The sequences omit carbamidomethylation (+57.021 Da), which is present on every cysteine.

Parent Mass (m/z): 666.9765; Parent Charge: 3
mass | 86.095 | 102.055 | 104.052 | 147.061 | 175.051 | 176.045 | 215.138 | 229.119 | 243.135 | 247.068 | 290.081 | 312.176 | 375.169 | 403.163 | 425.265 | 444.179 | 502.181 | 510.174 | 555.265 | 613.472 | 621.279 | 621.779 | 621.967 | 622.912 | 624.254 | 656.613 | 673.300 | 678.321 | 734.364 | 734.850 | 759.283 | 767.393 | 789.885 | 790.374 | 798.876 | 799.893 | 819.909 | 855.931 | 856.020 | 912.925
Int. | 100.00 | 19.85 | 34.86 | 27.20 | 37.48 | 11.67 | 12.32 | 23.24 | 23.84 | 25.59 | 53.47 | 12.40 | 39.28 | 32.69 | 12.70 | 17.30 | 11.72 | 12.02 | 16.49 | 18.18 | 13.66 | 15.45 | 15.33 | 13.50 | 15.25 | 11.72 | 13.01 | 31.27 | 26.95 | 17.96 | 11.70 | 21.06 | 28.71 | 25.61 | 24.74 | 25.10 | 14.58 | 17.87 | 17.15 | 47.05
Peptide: [Carbamyl]-MDIEIISEEENPMLHR
Posterior probability: 0.90
Mods: carbamylation on the N-terminus
Monoisotopic mass: 1997.9187 Da
Precursor mass error: -5.5 ppm
Cleavages seen: 9 of 15
Protein match: Small ribosomal subunit protein eS24 (rps24E, I3R620)
Location: 1-16
Taxon: Haloferax mediterranei
Measured neutral mass: 1997.908 Da
Residues whose order the peaks leave open: S7-E10, N11-M13
Annotation: 312.18 (y2), 425.27 (y3), 767.39 (y6), 621.28 (y10 2+), 734.36 (y12 2+), 798.88 (y13 2+), 175.05 (b1), 290.08 (b2), 403.16 (b3), 912.93 (b15 2+), 789.89 (y13-H2O 2+), 790.37 (y13-NH3 2+), 147.06 (a1), 375.17 (a3), 215.14 (internal-IE-CO), 229.12 (internal-DI), 243.14 (internal-IE), 86.10 (imm L/I), 102.06 (imm E), 104.05 (imm M), 621.78 (y10 2+ isotope)

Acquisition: Derived from Haloferax mediterranei ATCC 33500. Sample details: strain: R-4 (ATCC 33500); material: membrane fraction (detergent micelles); genotype: wild type; treatment: anaerobic with 50 mM nitrate (denitrifying); time: 6 days anaerobic incubation; medium: 20% salt water with 0.5% yeast extract; extract: Triton X-100 solubilised membrane proteins; method: reversed-phase peptide LC, positive ESI QTOF, Auto MS/MS. Peptides were generated by digestion with trypsin. For these spectra the fragmentation method was CID.